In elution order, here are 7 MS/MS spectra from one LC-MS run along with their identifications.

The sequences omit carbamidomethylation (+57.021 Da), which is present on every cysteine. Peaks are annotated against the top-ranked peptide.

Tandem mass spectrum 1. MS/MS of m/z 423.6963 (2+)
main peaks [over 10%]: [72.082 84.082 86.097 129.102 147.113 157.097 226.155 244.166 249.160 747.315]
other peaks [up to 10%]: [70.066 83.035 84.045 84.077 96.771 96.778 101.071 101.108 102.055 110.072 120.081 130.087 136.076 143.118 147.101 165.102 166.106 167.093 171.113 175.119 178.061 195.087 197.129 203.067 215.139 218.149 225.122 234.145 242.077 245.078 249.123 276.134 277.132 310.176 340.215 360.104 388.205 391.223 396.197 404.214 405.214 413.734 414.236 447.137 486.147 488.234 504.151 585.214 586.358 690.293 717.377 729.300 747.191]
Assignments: 70.066 [immonium P], 72.082 [immonium V], 84.045 [immonium E-H2O], 84.082 [immonium K-NH3], 101.108 [immonium K], 102.055 [immonium E], 129.102 [a2], 130.087 [y1-NH3], 147.113 [y1], 157.097 [b2], 203.067 [internal SD], 226.155 [y2-H2O], 244.166 [y2], 245.078 [internal DE], 360.104 [internal DED], 447.137 [internal SDED], 488.234 [y4], 585.214 [b6-H2O], 690.293 [y6], 729.300 [y7-H2O], 747.315 [y7]
Likeliest peptide: VGSDEDPK [almost certain]
Molecular formula: C34H55N9O16; Monoisotopic mass: 845.3767 Da; Order taken from the database: S3-D4, E5-D6

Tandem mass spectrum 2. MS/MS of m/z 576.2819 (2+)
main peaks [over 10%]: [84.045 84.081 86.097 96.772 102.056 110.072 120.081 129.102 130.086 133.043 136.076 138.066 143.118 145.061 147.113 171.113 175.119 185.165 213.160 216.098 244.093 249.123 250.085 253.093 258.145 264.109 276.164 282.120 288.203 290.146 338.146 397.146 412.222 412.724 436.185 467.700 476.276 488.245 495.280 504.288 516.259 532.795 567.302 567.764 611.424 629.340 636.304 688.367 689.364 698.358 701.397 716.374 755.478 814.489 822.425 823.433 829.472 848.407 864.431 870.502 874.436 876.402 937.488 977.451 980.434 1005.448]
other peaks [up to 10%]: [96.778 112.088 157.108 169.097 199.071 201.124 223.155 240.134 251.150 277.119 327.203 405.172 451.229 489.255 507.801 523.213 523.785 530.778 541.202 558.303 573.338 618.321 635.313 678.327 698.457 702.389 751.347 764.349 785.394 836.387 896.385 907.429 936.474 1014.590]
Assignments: 84.045 [immonium E-H2O], 84.081 [immonium K-NH3], 86.097 [immonium L/I], 102.056 [immonium E], 112.088 [immonium R-NH3], 129.102 [y1-H2O], 130.086 [y1-NH3], 133.043 [immonium C(cam)], 147.113 [y1], 258.145 [y2-H2O], 436.185 [y3], 516.259 [b4], 523.213 [y4], 567.764 [parent-NH3^2], 629.340 [b5], 636.304 [y5], 698.358 [b6-H2O], 716.374 [b6], 848.407 [a7], 876.402 [b7], 977.451 [y8-H2O], 1005.448 [b8]
Likeliest peptide: RMLDLSCEK [almost certain]
Molecular formula: C46H82N14O16S2; Monoisotopic mass: 1150.5475 Da; Order taken from the database: R1-D4

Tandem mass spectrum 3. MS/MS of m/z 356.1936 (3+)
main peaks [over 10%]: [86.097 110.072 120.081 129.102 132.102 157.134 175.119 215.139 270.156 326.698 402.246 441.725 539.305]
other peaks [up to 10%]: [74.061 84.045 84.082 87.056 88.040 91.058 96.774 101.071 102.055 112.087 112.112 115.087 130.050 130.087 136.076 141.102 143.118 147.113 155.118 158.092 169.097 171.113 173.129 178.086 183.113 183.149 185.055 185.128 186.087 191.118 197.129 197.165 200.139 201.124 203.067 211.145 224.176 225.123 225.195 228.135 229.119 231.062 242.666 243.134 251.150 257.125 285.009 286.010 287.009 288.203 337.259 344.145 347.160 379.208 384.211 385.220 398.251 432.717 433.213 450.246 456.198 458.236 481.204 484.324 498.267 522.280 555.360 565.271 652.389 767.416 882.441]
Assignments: 86.097 [immonium L/I], 87.056 [immonium N], 88.040 [immonium D], 110.072 [immonium H], 112.087 [immonium R-NH3], 157.134 [a2], 158.092 [y1-NH3], 175.119 [y1], 185.128 [b2], 200.139 [internal NL-CO], 201.124 [internal LD-CO], 203.067 [internal DD-CO], 228.135 [internal NL], 229.119 [internal LD], 231.062 [internal DD], 251.150 [internal LH], 270.156 [y4^2], 288.203 [y2], 326.698 [y5^2], 344.145 [internal LDD], 384.211 [y6^2], 385.220 [y3-NH3], 402.246 [y3], 432.717 [y7-H2O^2], 433.213 [y7-NH3^2], 441.725 [y7^2], 481.204 [internal DDLH], 498.267 [y8^2], 522.280 [y4-NH3], 539.305 [y4], 652.389 [y5], 767.416 [y6], 882.441 [y7]
Likeliest peptide: ALDDLHNLR [almost certain]
Molecular formula: C45H75N15O15; Monoisotopic mass: 1065.5567 Da; Order taken from the database: none

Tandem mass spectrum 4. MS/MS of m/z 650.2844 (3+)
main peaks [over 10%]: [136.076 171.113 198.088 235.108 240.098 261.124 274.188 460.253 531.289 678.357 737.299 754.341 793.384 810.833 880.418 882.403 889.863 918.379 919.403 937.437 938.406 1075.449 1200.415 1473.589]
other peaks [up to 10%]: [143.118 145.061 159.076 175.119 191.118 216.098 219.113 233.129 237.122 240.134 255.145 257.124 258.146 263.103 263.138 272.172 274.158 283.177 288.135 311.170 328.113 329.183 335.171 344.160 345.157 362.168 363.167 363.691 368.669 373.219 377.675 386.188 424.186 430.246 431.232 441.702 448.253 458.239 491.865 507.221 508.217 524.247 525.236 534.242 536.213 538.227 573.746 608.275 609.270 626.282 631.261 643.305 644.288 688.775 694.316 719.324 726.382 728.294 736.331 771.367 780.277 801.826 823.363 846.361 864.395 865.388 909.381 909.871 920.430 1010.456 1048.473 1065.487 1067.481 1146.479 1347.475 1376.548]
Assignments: 143.118 [a2], 171.113 [b2], 175.119 [y1], 198.088 [internal GSA-H2O], 216.098 [internal GSA], 240.134 [b3-H2O], 258.146 [b3], 274.188 [y2], 311.170 [b4-H2O], 328.113 [internal PDD], 329.183 [b4], 363.167 [internal GSAF], 458.239 [b5-H2O], 573.746 [y10^2], 631.261 [y11^2], 688.775 [y12^2], 728.294 [y13-H2O^2], 737.299 [y13^2], 801.826 [y14-H2O^2], 810.833 [y14^2], 846.361 [y15^2], 889.863 [y16^2], 909.381 [y17-H2O^2], 909.871 [y17-NH3^2], 918.379 [y17^2], 1146.479 [y10], 1376.548 [y12], 1473.589 [y13]
Likeliest peptide: IGSAFPDDGHDETSMDVR [highly likely]
Molecular formula: C80H121N23O32S; Monoisotopic mass: 1947.8269 Da; Order taken from the database: G9-D16

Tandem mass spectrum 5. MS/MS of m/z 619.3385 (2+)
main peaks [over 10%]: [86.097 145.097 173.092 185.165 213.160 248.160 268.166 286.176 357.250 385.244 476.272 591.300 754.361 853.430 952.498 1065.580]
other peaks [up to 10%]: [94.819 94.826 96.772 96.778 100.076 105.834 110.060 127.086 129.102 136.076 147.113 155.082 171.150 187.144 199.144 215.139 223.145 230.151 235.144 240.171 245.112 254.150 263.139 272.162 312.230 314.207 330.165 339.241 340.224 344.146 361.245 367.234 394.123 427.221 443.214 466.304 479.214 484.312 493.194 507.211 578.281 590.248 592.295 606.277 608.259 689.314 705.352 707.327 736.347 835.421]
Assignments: 86.097 [immonium L/I], 129.102 [y1-H2O], 136.076 [immonium Y], 145.097 [a2], 147.113 [y1], 155.082 [b2-H2O], 171.150 [internal VV-CO], 173.092 [b2], 185.165 [internal LV-CO], 187.144 [internal TL-CO], 199.144 [internal VV], 213.160 [internal LV], 215.139 [internal TL], 230.151 [y2-H2O], 235.144 [internal VY-CO], 248.160 [y2], 263.139 [internal VY], 268.166 [b3-H2O], 286.176 [b3], 312.230 [internal LVV], 314.207 [internal TLV], 330.165 [internal DLT], 344.146 [internal DDL], 357.250 [a4], 361.245 [y3], 367.234 [b4-H2O], 385.244 [b4], 394.123 [internal YDD], 427.221 [y7^2], 466.304 [b5-H2O], 476.272 [y4], 484.312 [b5], 493.194 [internal VYDD], 507.211 [internal YDDL], 591.300 [y5], 736.347 [y6-H2O], 754.361 [y6], 835.421 [y7-H2O], 853.430 [y7], 952.498 [y8], 1065.580 [y9]
Likeliest peptide: ATLVVYDDLTK [almost certain]
Molecular formula: C56H92N12O19; Monoisotopic mass: 1236.6602 Da; Order taken from the database: A1-T2

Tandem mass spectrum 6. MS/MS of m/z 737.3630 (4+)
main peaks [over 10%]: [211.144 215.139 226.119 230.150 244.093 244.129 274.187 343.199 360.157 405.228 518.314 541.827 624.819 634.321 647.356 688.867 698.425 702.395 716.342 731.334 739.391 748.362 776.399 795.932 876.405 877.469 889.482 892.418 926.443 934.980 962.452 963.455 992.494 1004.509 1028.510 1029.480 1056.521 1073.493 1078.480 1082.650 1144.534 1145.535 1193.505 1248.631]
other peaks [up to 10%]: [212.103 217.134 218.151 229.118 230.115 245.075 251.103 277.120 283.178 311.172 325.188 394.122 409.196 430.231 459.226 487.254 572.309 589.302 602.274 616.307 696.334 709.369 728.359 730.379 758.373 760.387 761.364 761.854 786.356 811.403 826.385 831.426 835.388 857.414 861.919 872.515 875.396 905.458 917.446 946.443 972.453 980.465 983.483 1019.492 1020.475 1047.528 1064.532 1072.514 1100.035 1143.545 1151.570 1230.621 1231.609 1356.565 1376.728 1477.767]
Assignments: 215.139 [internal LT], 226.119 [b2-H2O], 229.118 [internal DL], 230.150 [internal TK], 244.093 [internal GAD], 244.129 [b2], 274.187 [y2], 325.188 [b3-H2O], 343.199 [b3], 360.157 [internal PFD], 394.122 [internal DDY], 405.228 [y3], 409.196 [b8-H2O^2], 430.231 [b4], 487.254 [b5], 518.314 [y4], 616.307 [b6-H2O], 624.819 [y10^2], 634.321 [b6], 647.356 [y5], 688.867 [y11^2], 730.379 [y12-H2O^2], 731.334 [b7-NH3], 739.391 [y12^2], 748.362 [b7], 776.399 [y6], 795.932 [y13^2], 835.388 [b8], 875.396 [b9-NH3], 877.469 [y14^2], 889.482 [y7], 892.418 [b9], 934.980 [y15^2], 963.455 [b10], 983.483 [y16-H2O^2], 992.494 [y16^2], 1004.509 [y8], 1019.492 [y17-NH3^2], 1020.475 [b19-H2O^2], 1029.480 [b19^2], 1056.521 [y18^2], 1078.480 [b11], 1100.035 [y19^2], 1151.570 [y9], 1193.505 [b12], 1230.621 [y10-H2O], 1231.609 [y10-NH3], 1248.631 [y10], 1356.565 [b13], 1376.728 [y11], 1477.767 [y12]
Likeliest peptide: DKVSGFNSGADDYLTKPFDLEELMVR [almost certain]
Molecular formula: C130H200N32O44S; Monoisotopic mass: 2945.4117 Da; Order taken from the database: D1-K2, V25-R26

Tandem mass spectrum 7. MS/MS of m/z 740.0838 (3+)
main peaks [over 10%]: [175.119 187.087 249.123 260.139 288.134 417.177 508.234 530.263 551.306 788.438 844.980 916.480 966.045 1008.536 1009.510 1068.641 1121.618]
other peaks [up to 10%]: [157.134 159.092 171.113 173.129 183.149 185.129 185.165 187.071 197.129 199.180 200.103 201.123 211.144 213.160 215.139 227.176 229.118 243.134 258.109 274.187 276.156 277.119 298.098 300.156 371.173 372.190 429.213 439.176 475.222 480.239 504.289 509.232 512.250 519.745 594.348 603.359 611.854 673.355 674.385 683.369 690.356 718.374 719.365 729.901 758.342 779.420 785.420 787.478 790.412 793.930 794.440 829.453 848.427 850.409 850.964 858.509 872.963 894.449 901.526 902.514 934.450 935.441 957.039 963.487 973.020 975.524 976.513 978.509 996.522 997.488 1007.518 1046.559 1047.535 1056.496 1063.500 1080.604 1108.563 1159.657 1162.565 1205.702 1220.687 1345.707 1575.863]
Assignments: 157.134 [internal IA-CO], 159.092 [immonium W], 171.113 [internal GL], 175.119 [y1], 183.149 [internal IP-CO], 185.129 [internal IA], 197.129 [internal LT-H2O], 199.180 [internal LI-CO], 201.123 [internal EV-CO], 211.144 [internal IP], 215.139 [internal LT], 227.176 [internal LI], 229.118 [internal EV], 243.134 [internal EL], 260.139 [a2], 274.187 [y2], 288.134 [b2], 298.098 [internal CH], 300.156 [internal GLE], 371.173 [internal PLC], 417.177 [b3], 429.213 [internal WEL], 508.234 [internal PLCH], 512.250 [b4-H2O], 530.263 [b4], 594.348 [y11-H2O^2], 603.359 [y11^2], 674.385 [y6], 683.369 [y12^2], 718.374 [internal PLCHPI], 788.438 [y14^2], 844.980 [y15^2], 858.509 [y8], 901.526 [y16^2], 957.039 [y17-H2O^2], 966.045 [y17^2], 973.020 [b17^2], 1068.641 [y10], 1205.702 [y11], 1575.863 [y14]
Likeliest peptide: TWELIPLCHPIALTGLEVR [highly likely]
Molecular formula: C102H164N26O27S; Monoisotopic mass: 2217.1980 Da; Order taken from the database: T1-W2, P6-L7, P10-I11, A12-L13, T14-E17

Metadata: Proteolytic enzyme: trypsin. For these measurements the instrument was Q Exactive and fragmentation was done by HCD.